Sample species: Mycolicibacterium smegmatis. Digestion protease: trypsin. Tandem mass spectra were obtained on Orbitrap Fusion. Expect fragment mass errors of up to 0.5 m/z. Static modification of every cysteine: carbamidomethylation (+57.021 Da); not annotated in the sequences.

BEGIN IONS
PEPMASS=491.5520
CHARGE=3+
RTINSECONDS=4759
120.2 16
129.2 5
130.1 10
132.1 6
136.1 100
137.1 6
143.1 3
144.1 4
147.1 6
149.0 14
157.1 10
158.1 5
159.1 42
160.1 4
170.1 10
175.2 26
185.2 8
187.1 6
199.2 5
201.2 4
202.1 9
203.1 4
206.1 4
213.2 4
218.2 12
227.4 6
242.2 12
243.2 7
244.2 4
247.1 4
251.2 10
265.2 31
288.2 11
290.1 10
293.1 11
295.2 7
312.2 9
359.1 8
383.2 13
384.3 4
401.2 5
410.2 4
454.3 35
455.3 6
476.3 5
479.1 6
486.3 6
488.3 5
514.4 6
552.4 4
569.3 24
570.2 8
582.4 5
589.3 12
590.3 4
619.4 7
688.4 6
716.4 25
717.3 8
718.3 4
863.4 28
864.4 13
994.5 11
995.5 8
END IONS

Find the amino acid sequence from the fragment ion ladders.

Precursor m/z 491.5520, charge 3+, neutral mass 1471.634 Da.

From the C-terminus, the y series, with water plus one proton (19.018) as its origin:
y1 175.2: +156.2 = R
y2 312.2: +137.0 = H
y3 383.2: +71.0 = A
y4 454.3: +71.1 = A
y5 569.3: +115.0 = D
y6 716.4: +147.1 = F
y7 863.4: +147.0 = F
y8 994.5: +131.1 = M
From: last y ion; to: whole peptide (MH+); difference: 478.1 = an unread stretch

The b series is read from the N-terminus and starts from a proton (1.007):
b2 293.1: +292.1 = a gap (could be E + Y, in either order)
b3 479.1: +186.0 = W

Partial sequence: <292.1>WMFFDAAHR.

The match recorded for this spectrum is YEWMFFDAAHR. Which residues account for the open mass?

The gap of 292.1 is YE, calculated 292.106.
Calculated mass 1471.634 Da; observed 1471.634 Da.

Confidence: 0.99
Peaks accounted for: imm(F) = 120.2 | imm(Y) = 136.1 | y1-H2O = 157.1 | imm(W) = 159.1 | y1 = 175.2 | a2 = 265.2 | b2 = 293.1 | y2-NH3 = 295.2 | y2 = 312.2 | y6^2+ = 359.1 | y3 = 383.2 | y3 isotope = 384.3 | y4 = 454.3 | y4 isotope = 455.3 | b3 = 479.1 | y5 = 569.3 | y5 isotope = 570.2 | y6 = 716.4 | y6 isotope = 717.3 | y7 = 863.4 | y7 isotope = 864.4 | y8 = 994.5 | y8 isotope = 995.5